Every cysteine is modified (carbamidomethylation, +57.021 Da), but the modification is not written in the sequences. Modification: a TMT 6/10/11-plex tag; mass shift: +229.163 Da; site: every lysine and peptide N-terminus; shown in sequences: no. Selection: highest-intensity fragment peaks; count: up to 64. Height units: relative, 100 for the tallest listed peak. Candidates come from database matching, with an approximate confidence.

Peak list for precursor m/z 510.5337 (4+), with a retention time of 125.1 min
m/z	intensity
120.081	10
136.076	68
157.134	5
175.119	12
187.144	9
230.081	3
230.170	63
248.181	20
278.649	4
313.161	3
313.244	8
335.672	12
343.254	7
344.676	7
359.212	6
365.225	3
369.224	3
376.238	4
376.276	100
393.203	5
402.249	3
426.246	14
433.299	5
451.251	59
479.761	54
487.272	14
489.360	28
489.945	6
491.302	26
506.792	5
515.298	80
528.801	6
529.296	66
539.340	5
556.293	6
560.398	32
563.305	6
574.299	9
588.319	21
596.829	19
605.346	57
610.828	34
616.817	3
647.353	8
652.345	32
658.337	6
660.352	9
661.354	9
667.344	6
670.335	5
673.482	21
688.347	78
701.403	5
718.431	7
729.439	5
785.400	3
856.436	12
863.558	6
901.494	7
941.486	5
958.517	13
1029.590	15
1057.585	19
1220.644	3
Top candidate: LRTEGDGVYTLNDK - secure, 99%
Modifications: only the fixed ones
Error: -2.1 ppm
Backbone bonds with an ion: 10 of 13
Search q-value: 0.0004
Observed mass: 2038.106 Da
Fragment ions: 376.276: y1, 136.076: Y immonium, 529.296: b8^2, 230.170: whole tag, 451.251: b6^2, 605.346: y3, 479.761: b7^2, 610.828: b9^2, 652.345: b10-H2O^2, 491.302: y2, 588.319: y3-NH3, 1057.585: b8, 1029.590: a8, 958.517: b7, 661.354: b10^2, 901.494: b6, 343.254: b1, 718.431: y4, 941.486: b7-NH3, 701.403: y4-NH3, 729.439: b4, 365.225: b4^2, 1220.644: b9

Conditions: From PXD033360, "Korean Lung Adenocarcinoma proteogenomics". Sample source (organism): Homo sapiens. Conditions of this sample: material: lung tissue; clinical group: never-smoker lung adenocarcinoma without EGFR or ALK alteration; extract: tryptic peptides, high-pH reversed-phase fraction, global proteome; fraction: 16. Proteins were cut into peptides with trypsin. MS/MS on Q Exactive, fragmentation by HCD.